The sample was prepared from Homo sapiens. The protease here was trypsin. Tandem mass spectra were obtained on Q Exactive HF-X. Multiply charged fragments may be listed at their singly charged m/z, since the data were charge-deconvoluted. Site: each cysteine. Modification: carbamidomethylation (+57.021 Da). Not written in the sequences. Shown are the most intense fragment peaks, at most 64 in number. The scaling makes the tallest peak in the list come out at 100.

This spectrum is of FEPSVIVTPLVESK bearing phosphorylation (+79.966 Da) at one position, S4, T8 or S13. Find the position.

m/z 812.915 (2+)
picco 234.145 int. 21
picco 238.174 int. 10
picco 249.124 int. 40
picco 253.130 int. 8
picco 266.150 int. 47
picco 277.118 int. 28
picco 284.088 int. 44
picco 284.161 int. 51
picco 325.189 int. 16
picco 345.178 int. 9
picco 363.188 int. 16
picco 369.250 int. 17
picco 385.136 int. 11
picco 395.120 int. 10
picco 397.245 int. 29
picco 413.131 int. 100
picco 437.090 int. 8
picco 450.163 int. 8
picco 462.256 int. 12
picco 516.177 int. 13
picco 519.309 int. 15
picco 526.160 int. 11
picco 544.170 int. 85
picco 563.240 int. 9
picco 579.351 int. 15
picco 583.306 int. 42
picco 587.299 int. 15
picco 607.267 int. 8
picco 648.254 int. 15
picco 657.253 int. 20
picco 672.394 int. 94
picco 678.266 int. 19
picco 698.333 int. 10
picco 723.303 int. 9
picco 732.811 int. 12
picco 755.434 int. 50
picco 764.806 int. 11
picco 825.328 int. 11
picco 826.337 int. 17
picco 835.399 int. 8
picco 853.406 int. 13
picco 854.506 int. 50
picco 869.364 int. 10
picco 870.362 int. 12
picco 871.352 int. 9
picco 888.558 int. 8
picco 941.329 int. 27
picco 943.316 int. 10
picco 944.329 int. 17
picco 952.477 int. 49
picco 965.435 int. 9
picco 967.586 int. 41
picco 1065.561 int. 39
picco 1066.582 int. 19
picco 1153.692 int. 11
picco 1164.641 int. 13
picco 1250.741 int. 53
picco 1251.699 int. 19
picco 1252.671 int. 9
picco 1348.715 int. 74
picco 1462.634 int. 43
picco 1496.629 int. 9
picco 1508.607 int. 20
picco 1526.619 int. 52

Modification at T8 explains y7 at 853.406, y8 at 952.477 and y9 at 1065.561; modification at S4 does not. A fit to y2 at 234.145, y3 at 363.188 and y6 at 672.394 is obtained with T8 and not with S13. The modification is placed on T8, which gives FEPSVIVT[Phospho]PLVESK.

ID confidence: 99%
Assigned peaks: 672.394 [y6], 1348.715 [y12], 1250.741 [y12-98], 284.161 [PSV internal], 755.434 [y7-98], 854.506 [y8-98], 952.477 [y8], 266.150 [PSV-18 internal], 967.586 [y9-98], 249.124 [a2], 1065.561 [y9], 397.245 [PSVI internal], 277.118 [b2], 234.145 [y2], 363.188 [y3], 853.406 [y7], 462.256 [y4], 1153.692 [y11-98], 345.178 [y3-18], 835.399 [y7-18]